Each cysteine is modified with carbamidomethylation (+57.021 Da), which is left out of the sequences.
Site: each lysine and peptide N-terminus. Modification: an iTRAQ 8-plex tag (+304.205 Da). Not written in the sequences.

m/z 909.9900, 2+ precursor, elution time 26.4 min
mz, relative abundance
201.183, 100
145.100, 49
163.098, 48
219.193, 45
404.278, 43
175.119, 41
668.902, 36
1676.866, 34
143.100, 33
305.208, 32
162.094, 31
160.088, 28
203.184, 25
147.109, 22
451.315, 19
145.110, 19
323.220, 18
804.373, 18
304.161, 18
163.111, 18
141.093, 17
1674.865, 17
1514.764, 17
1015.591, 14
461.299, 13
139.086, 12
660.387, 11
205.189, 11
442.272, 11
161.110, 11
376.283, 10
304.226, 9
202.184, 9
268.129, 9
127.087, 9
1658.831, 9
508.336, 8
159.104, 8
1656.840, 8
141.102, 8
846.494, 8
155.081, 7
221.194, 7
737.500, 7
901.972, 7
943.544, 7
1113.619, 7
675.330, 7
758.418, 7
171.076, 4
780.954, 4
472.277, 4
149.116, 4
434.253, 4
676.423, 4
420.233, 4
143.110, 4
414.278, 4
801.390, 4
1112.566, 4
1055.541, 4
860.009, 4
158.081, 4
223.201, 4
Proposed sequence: KYDEELEER (high)
Modifications: only the fixed ones
Chemical formula: C65[13C]14H127N19[15N]2O27
Calculated monoisotopic mass: 1817.9621 Da
Intensity explained: 9%
Backbone bonds with an ion: 4 of 8
From protein: Transgelin (TAGLN, Q01995)
Protein's organism: Homo sapiens
Neutral mass: 1817.965 Da
Residues the ladder does not order: K1-D3, E5-E7
Fragment annotation: 175.119 -> y1, 804.373 -> y6, 304.161 -> y2, 675.330 -> y5, 758.418 -> b7++

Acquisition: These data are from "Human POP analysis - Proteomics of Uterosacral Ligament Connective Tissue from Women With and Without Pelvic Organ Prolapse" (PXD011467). The material is from Homo sapiens. The protease here was trypsin. The measurements were made on Q Exactive.